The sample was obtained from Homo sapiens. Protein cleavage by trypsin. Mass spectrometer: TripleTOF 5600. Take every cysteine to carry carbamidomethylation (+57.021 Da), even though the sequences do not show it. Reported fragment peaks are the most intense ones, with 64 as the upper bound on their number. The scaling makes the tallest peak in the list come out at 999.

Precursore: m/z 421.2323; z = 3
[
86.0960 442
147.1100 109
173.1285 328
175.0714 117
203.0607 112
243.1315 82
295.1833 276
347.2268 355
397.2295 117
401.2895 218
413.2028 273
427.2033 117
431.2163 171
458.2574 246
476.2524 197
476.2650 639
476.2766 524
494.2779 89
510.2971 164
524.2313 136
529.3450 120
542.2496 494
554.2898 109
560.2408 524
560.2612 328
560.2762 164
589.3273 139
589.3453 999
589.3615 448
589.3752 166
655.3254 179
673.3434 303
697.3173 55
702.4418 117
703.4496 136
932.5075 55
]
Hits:
1) SLETEILESLK, confident
Calculated monoisotopic mass: 1260.6813 Da
Precursor mass error: -4.9 ppm
Backbone bonds with an ion: 6 of 10
Source protein: Nestin (NES, P48681)
Protein positions: 820-830
Species: Homo sapiens
Neutral mass: 1260.675 Da
Order not fixed by the main ion series: S1-T4, S9-L10
Matched peaks: y4 476.2766 | b5-H2O 542.2496 | y5 589.3615 | imm(L/I) 86.0960 | y3 347.2268 | b5 560.2612 | a2 173.1285 | b6 673.3434 | y5^2 295.1833 | b4-H2O 413.2028 | y4-H2O 458.2574 | b6-H2O 655.3254 | b4 431.2163 | y6 702.4418 | y1 147.1100